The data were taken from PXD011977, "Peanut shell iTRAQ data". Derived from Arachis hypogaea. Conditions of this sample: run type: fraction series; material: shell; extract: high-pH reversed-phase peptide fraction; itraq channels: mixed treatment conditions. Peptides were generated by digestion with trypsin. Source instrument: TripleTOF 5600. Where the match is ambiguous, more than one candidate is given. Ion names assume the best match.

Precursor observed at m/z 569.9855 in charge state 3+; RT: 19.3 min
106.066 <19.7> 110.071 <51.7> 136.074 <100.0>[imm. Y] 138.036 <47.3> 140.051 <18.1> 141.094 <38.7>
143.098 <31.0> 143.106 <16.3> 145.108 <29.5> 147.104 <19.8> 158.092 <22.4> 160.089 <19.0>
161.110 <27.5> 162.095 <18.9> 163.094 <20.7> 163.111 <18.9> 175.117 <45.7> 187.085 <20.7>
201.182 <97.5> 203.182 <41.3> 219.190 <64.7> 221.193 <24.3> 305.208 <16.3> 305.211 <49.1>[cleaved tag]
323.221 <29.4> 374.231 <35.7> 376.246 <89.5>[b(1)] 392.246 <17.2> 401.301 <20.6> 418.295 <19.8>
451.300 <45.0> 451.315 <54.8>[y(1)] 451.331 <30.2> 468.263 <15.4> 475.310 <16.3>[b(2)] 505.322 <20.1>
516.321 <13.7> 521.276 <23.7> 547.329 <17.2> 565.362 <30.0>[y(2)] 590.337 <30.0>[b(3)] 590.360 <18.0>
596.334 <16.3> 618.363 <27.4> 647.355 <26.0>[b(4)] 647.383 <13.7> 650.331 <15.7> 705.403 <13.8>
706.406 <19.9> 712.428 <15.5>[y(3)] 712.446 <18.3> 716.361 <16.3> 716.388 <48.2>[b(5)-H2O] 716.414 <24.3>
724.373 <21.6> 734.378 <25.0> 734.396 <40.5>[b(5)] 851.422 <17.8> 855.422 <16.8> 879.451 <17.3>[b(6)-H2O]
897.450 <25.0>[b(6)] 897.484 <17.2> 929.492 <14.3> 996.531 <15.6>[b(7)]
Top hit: [iTRAQ8plex]-AVDGSYVFNK[iTRAQ8plex]
Estimated confidence: 0.99
PTMs: an iTRAQ 8-plex tag on the N-terminus and an iTRAQ 8-plex tag on K10 | Formula: C64[13C]14H122N18[15N]2O22 | Calculated monoisotopic mass: 1706.9453 Da | Matched intensity: 30% | Backbone bonds with an ion: 9 of 9 | Order not shown by the fragments: none